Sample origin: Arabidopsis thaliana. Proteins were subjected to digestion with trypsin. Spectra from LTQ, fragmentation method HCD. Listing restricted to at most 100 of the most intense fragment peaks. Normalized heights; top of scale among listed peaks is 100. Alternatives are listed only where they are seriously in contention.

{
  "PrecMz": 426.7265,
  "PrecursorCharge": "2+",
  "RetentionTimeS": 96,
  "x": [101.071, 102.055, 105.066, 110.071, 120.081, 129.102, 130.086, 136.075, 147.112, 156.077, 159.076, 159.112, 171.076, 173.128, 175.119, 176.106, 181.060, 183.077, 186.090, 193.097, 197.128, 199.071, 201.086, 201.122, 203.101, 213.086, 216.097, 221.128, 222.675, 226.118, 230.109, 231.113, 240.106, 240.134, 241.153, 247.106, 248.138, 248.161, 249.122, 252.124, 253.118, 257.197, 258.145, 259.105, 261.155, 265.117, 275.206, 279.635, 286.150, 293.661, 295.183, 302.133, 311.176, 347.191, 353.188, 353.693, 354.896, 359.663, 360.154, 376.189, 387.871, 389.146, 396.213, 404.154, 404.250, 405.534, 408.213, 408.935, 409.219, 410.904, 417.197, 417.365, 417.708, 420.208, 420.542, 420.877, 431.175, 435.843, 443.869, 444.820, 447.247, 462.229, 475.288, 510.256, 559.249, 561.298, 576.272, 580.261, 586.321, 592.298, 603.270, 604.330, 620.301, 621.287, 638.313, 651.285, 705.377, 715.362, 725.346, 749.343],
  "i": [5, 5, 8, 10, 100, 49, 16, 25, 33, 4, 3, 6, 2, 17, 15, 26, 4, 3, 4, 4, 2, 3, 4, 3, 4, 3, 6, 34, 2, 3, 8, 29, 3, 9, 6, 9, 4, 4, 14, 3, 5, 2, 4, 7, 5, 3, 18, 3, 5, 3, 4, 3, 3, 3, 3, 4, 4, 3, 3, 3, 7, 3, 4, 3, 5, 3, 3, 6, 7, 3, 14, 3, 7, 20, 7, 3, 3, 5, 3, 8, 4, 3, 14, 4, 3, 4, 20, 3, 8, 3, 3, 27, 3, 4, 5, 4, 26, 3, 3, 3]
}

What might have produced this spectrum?
FTEAEKK
Probability: 0.99
Competing matches: none

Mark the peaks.
102.055,imm(E)
120.081,imm(F)
129.102,y1-H2O
130.086,y1-NH3
147.112,y1
221.128,a2
231.113,b2-H2O
249.122,b2
257.197,y2-H2O
275.206,y2
293.661,y5-H2O^2
302.133,int(TEA)
353.188,y6^2
360.154,b3-H2O
404.250,y3
431.175,int(TEAE)
475.288,y4
586.321,y5-H2O
604.330,y5
705.377,y6

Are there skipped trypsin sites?
The chain stayed uncut after K6, which makes 1.